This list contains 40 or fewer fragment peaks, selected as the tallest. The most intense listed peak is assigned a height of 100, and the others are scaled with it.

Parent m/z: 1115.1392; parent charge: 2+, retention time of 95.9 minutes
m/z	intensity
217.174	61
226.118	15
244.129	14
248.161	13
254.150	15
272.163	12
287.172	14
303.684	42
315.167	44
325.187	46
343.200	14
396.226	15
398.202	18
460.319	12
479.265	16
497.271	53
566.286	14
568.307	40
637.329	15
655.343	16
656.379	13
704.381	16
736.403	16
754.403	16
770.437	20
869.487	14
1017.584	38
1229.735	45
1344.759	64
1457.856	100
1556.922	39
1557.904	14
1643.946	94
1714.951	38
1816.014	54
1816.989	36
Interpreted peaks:
248.161,y2+ +TK
460.319,y4+ +LV
1017.584,y9+
1229.735,y11+ +IV
1344.759,y12+ +D
1457.856,y13+ +L
1556.922,y14+ +V
1643.946,y15+ +S
1816.014,y17+ +TA
272.163,b3+ +VAT
343.200,b4+ +A
254.150,b3-H2O+
325.187,b4-H2O+
396.226,b5-H2O+
497.271,b6-H2O+
568.307,b7-H2O+
655.343,b8-H2O+
754.403,b9-H2O+
244.129,DK internal
315.167,ATAA internal
Suggested sequence: VATAATASVLDIVNSDKLLVTK - confident, 99%
Theoretical neutral mass: 2228.2628 Da; Backbone bonds with an ion: 11 of 21; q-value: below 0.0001; From protein: Large ribosomal subunit protein uL4 (rplD, A0AAX1K1J5); Observed mass: 2228.264 Da; Stretches of unproven order: V1-T3, T6-A7, I12-V13, N14-L18, L19-V20, T21-K22

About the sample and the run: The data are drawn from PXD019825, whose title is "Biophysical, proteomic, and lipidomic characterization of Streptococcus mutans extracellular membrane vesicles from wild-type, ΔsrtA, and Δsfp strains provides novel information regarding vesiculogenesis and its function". The sample was taken from Streptococcus mutans serotype C. The enzyme used for digestion was trypsin. Instrument for these spectra: Q Exactive HF.